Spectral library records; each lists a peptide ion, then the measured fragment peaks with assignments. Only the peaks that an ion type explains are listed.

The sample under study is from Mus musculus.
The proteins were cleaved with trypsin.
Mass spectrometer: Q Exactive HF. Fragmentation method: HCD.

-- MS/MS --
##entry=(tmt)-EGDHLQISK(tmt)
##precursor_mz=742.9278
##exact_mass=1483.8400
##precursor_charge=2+
# mz	INTENSITY	label
223.156	29	HL-CO internal
230.171	1000	cleaved tag
242.150	27	LQ internal
251.151	81	HL internal
310.115	88	GDH internal
331.217	147	a1
359.213	192	b1
376.275	298	y1
379.209	26	HLQ internal
416.234	31	b2
423.199	33	GDHL internal
463.308	330	y2
492.294	29	HLQI internal
531.262	987	b3
576.393	236	y3
640.326	132	a4
668.321	434	b4
687.425	31	y4-NH3
704.452	212	y4
753.410	87	a5
781.405	197	b5
817.537	153	y5
881.470	70	a6
909.465	260	b6
954.594	133	y6
1022.546	69	b7
1109.578	24	b8
1126.640	24	y8
Certainty: 99%

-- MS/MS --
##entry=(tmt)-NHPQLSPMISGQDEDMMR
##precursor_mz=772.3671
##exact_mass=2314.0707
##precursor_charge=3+
# mz	INTENSITY	label
157.097	27	SP-CO internal
158.092	60	y1-NH3
167.081	22	SP-H2O internal
175.119	253	y1
185.092	58	SP internal
198.124	79	PQ-CO internal
201.106	239	PM-CO internal
226.119	365	PQ internal
229.101	219	PM internal
230.170	267	cleaved tag
245.077	28	DE internal
263.088	23	MM internal
289.133	72	y2-NH3
306.160	24	y2
316.218	52	a1
339.203	57	PQL internal
344.213	396	b1
353.695	166	b4^2+
360.104	62	DED internal
388.146	20	SGQD internal
420.173	49	y3-NH3
437.200	319	y3
444.748	21	b6-H2O^2+
453.277	472	a2
453.754	21	b6^2+
481.272	1000	b2
502.281	22	b7^2+
535.200	22	y4-NH3
552.227	79	y4
578.326	28	b3
681.270	201	y5
706.385	109	b4
791.474	55	a5
796.296	23	y6
819.468	29	b5
888.493	44	b6-H2O
981.375	74	y8
1050.399	25	y9-H2O
1068.410	228	y9
1181.492	79	y10
1312.524	21	y11
1409.584	61	y12
1410.584	84	y12 M+1
Certainty: 99%

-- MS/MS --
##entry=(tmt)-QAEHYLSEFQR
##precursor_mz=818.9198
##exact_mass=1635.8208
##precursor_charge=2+
# mz	INTENSITY	label
120.081	129	immonium F
136.076	132	immonium Y
158.092	135	y1-NH3
175.119	343	y1
230.170	1000	cleaved tag
286.152	41	y2-NH3
330.234	155	a1
338.146	151	AEH internal
358.229	360	b1
401.272	37	a2
429.267	150	b2
429.719	59	b5^2+
433.220	58	y3-NH3
450.246	217	y3
501.210	41	AEHY internal
530.314	126	a3
558.308	255	b3
585.294	38	b8-H2O^2+
666.321	47	y5
667.375	73	a4
695.368	312	b4
779.404	73	y6
858.429	59	b5
942.468	126	y7
1079.527	71	y8
1208.575	41	y9
1279.603	139	y10
Certainty: 99%

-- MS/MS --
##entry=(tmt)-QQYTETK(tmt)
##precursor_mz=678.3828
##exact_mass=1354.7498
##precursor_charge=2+
# mz	INTENSITY	label
230.171	1000	cleaved tag
330.233	178	a1
358.229	323	b1
376.276	141	y1
458.295	37	a2
477.324	206	y2
486.287	221	b2
606.371	32	y3
621.357	66	a3
649.352	88	b3
707.415	117	y4
722.403	21	a4
750.399	89	b4
851.445	27	a5
870.477	82	y5
879.440	80	b5
998.540	30	y6
Certainty: 99%

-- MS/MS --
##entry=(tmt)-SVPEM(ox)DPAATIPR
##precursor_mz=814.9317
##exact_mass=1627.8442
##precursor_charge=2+
# mz	INTENSITY	label
158.093	22	y1-NH3
169.097	37	PA internal
175.119	54	y1
199.108	22	PE-CO internal
227.103	29	PE internal
230.170	260	cleaved tag
240.134	58	PAA internal
255.145	166	y2-NH3
272.172	147	y2
289.207	122	a1
317.202	500	b1
341.182	76	PAAT internal
385.256	39	y3
388.275	276	a2
398.260	56	b2-H2O
416.270	357	b2
454.266	32	PAATI internal
486.304	21	y4
489.165	27	PEM(ox)D internal
614.372	39	a4
642.366	55	b4
707.420	42	y7-H2O
725.431	1000	y7
782.932	45	precursor-CH4SO^2+
840.430	210	b6-CH4SO
904.430	45	b6
923.495	29	y9-CH4SO
1149.590	117	y11-CH4SO
Certainty: 99%